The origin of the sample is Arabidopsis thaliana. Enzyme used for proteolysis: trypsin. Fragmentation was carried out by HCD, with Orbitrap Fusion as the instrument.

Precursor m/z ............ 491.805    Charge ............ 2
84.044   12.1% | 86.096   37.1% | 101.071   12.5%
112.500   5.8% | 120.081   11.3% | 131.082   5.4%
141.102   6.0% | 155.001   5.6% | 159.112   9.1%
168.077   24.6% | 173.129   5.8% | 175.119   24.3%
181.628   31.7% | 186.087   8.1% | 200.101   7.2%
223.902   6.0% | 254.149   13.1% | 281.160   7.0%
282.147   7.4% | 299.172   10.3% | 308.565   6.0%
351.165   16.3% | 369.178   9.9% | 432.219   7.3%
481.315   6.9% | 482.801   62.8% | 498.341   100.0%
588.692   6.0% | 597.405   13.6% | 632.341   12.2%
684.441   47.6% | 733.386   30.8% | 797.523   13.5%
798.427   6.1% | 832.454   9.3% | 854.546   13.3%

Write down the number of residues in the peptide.
The peptide has 9 residues.

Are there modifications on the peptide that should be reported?
Negative.

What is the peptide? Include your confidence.
QGISVPILR
Estimated probability: 0.99
Lower-ranked matches: n/a

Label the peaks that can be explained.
[(175.119, "y1"), (498.341, "y4"), (597.405, "y5"), (684.441, "y6"), (797.523, "y7"), (854.546, "y8"), (186.087, "b2"), (299.172, "b3"), (481.315, "y4-NH3"), (168.077, "b2-H2O"), (281.160, "b3-H2O"), (282.147, "b3-NH3"), (369.178, "b4-NH3"), (101.071, "a1"), (482.801, "precursor-H2O²⁺"), (84.044, "Imm-Q-NH3"), (86.096, "Imm-L/I")]

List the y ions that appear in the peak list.
y1, y4, y5, y6, y7 and y8.

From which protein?
ABC transporter I family member 10 (ABCI10, Q8H1R4), residues 53 to 61; the same sequence is also encoded elsewhere (other genes: 2).

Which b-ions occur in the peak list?
b2 and b3.